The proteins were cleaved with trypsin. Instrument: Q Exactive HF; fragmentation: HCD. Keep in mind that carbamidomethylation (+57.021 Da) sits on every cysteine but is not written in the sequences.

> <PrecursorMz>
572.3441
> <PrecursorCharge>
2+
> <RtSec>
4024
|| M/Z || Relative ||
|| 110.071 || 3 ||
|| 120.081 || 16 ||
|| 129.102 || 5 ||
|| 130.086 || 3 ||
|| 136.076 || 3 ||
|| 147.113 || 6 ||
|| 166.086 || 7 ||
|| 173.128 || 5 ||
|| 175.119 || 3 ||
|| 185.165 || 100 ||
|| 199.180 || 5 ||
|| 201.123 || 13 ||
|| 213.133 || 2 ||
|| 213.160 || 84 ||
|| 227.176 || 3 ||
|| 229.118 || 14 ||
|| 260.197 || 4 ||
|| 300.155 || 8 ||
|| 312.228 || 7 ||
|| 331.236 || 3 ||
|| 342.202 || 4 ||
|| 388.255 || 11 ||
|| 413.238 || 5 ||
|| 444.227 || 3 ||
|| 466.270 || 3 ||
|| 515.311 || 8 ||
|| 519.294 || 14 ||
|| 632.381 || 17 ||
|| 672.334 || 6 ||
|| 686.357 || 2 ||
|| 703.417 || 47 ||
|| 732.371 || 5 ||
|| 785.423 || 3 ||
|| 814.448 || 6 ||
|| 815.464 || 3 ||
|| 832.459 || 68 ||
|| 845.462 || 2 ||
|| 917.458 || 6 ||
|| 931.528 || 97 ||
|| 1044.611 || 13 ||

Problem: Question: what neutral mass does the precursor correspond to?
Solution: Applying (m/z − 1.00728) × 2 yields 1142.674 Da.

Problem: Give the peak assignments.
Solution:
  147.113 y1
  260.197 y2
  331.236 y3
  388.255 y4
  519.294 y5
  632.381 y6
  703.417 y7
  832.459 y8
  931.528 y9
  466.270 y9^2
  1044.611 y10
  213.160 b2
  312.228 b3
  129.102 y1-18
  130.086 y1-17
  814.448 y8-18
  185.165 a2
  201.123 int(VE-28)
  229.118 int(VE)
  300.155 int(VEA)
  342.202 int(LVE)
  413.238 int(LVEA)

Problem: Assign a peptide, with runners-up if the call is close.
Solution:
  VLVEALMGALK 99%

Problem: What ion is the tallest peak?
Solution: Peak at m/z 185.165, assigned a2: the first 2 residues (VL), charge 1+, minus CO.

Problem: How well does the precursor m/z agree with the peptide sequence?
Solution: The mass error is +0.3 ppm, as the calculated m/z is 572.3439.

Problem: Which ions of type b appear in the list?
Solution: b2 and b3.